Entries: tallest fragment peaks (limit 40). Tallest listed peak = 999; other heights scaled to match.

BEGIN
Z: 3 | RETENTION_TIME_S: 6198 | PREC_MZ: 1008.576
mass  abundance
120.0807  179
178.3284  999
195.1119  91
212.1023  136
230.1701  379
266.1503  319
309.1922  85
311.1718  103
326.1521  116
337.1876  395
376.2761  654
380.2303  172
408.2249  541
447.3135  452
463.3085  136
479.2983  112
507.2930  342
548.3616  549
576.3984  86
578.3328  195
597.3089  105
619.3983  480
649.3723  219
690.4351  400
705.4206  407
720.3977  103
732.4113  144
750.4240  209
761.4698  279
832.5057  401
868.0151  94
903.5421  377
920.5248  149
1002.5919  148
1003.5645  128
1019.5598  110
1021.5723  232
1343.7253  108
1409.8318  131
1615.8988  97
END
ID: AVTPPMPLLTPATPGGLPPAAAVAAAAATAK(tmt)
Conf.: high, 90%
Explained intensity: 71% | Bonds covered: 12 of 30 | Organism: Homo sapiens | Precursor neutral mass: 3022.706 Da
Annotation: 376.2761 (y_1+), 548.3616 (y_3+), 408.2249 (int PPAAA), 619.3983 (y_4+), 447.3135 (y_2+), 705.4206 (y_14++), 832.5057 (y_7+), 690.4351 (y_5+), 337.1876 (int PPAA), 230.1701 (cleaved tag), 903.5421 (y_8+), 507.2930 (int PPAAAV), 266.1503 (int PPA), 761.4698 (y_6+), 1021.5723 (b_10+), 649.3723 (int PPMPLL), 920.5248 (b_9+), 212.1023 (int PGG), 1409.8318 (y_14+), 1003.5645 (b_10-H2O+), 326.1521 (int PPM), 597.3089 (b_6+), 311.1718 (int PAAA), 195.1119 (int PP)

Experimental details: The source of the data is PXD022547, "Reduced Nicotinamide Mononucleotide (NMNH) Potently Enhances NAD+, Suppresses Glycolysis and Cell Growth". This sample is of Homo sapiens origin. Conditions of this sample: material: cultured cells. Enzymatic digestion was performed using trypsin. The peptide ions were fragmented by HCD; the mass spectrometer was Orbitrap Fusion Lumos.